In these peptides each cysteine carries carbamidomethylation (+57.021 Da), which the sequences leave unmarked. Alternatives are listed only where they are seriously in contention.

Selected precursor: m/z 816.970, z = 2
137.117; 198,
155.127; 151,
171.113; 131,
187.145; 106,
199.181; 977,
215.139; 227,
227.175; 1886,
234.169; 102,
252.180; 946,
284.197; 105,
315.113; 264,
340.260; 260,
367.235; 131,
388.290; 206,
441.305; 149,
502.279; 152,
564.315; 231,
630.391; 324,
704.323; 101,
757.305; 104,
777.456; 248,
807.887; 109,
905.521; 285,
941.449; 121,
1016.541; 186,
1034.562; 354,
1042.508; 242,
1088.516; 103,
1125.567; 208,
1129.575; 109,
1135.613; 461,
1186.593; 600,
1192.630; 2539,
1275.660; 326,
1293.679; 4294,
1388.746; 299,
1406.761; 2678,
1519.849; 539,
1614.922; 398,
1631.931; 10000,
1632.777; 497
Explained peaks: 155.127 -> y1 | 252.180 -> y2 | 388.290 -> y3 | 630.391 -> y5 | 777.456 -> y6 | 905.521 -> y7 | 1034.562 -> y8 | 1135.613 -> y9 | 1192.630 -> y10 | 1293.679 -> y11 | 1406.761 -> y12 | 1519.849 -> y13 | 227.175 -> b2 | 340.260 -> b3 | 441.305 -> b4 | 137.117 -> y1-H2O | 234.169 -> y2-H2O | 1016.541 -> y8-H2O | 1275.660 -> y11-H2O | 1388.746 -> y12-H2O | 199.181 -> a2 | 187.145 -> internal IT-CO | 215.139 -> internal IT
ID: LLITGTEQFNQK[+8.0142]PK[+8.0142] - confident, 99%
Chemical formula: C61[13C]12H121N15[15N]4O22
Calculated mass: 1631.9218 Da
Matched intensity: 57%
Bond coverage: 12 of 13
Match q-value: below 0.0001
Source protein: Golgi-specific brefeldin A-resistance guanine nucleotide exchange factor 1 (GBF1, Q92538)
Residues: 703-716
Order not shown by the fragments: N10-Q11

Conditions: Source species: Homo sapiens. Sample details: strain: Jurkat T cells with heavy-labelled Raji B cells; material: PD-1-OST affinity-purified complexes from cell lysate; extract: Strep-Tactin affinity purification. Digest: trypsin. Tandem mass spectra were obtained on Orbitrap Fusion Lumos. These are deconvoluted peaks, so an ion of higher charge, the precursor included, can appear at its 1+ m/z.